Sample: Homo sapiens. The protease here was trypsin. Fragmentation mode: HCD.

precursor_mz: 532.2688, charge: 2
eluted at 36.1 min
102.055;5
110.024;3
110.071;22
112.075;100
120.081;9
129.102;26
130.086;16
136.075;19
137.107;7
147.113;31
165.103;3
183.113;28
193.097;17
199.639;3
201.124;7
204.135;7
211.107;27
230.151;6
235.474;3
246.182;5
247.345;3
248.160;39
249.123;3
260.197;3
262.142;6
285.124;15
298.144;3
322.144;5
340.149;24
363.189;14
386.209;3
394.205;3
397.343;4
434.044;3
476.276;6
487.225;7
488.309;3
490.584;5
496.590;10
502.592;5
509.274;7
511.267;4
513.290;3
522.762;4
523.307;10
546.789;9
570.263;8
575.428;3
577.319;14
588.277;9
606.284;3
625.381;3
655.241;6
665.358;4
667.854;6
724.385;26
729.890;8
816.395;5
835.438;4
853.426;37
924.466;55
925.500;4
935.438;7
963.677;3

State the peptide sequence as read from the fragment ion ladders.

From precursor m/z 532.2688 and charge 2+, the neutral mass comes to 1062.523 Da.

y ladder from the C-terminus, baseline water + proton = 19.018:
y1 147.113: +128.095 = K
y2 248.160: +101.047 = T
y3 363.189: +115.029 = D
y4 476.276: +113.087 = L/I
y5 577.319: +101.043 = T
y6 724.385: +147.066 = F
y7 853.426: +129.041 = E
y8 924.466: +71.040 = A
How far from the last y ion to MH+? 139.06 = P with the terminal +42.01

b ions in order from the N-terminus, measured from a proton (1.007):
b(n) 211.107: +210.100 = an unassigned stretch
b(n) 340.149: +129.042 = E
b(n) 487.225: +147.076 = F
b(n) 588.277: +101.052 = T

Match = [+42.0106]-PAEFTIDTK, mass (calc.) = 1062.523 Da. Caveat: nothing in these steps tells L from I.

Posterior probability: 99%
Interpreted peaks: imm(E) 102.055, a(1) 112.075, imm(F) 120.081, y(1)-18 129.102, y(1)-17 130.086, y(1) 147.113, a(2) 183.113, b(2)-18 193.097, b(2) 211.107, y(2)-18 230.151, y(2) 248.160, FT internal 249.123, b(3)-18 322.144, b(3) 340.149, y(3) 363.189, y(4) 476.276, b(4) 487.225, b(5)-18 570.263, y(5) 577.319, b(5) 588.277, y(6) 724.385, y(7) 853.426, y(8) 924.466